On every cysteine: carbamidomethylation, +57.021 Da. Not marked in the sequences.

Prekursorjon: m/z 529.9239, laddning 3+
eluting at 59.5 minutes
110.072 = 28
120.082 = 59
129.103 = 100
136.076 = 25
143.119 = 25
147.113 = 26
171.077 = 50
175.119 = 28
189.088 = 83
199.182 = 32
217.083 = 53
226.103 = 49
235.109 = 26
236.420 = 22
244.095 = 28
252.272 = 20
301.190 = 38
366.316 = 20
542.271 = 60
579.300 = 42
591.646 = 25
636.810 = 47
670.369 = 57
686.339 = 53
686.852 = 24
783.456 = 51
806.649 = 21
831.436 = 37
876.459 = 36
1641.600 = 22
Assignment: SEVDMNEIKGFYR, very strong, 99%
Error: +6.3 ppm
Intensity explained: 49%
Bonds covered: 7 of 12
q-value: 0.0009
From protein: Annexin (ANXA1, A0ABM5FSE0)
Taxon: Pogona vitticeps
Measured neutral mass: 1586.750 Da
Order taken from the database: S1-E2, M5-E7, G10-Y12
Peak assignments: y1 +R = 175.12, y4 +GFY = 542.27, y5 +K = 670.37, y6 +I = 783.46, y9^2 +MNE = 579.30, y10^2 +D = 636.81, y11^2 +V = 686.34, b2 +SE = 217.08, a2 = 189.09, int. NE = 244.10, imm F = 120.08, imm Y = 136.08

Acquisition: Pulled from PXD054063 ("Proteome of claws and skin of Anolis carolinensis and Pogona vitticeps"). The study covers Anolis carolinensis and Pogona vitticeps. Recorded for this sample: material: back skin. The protease used was trypsin. The fragmentation method was HCD, and the measurements were made on Orbitrap Exploris 480.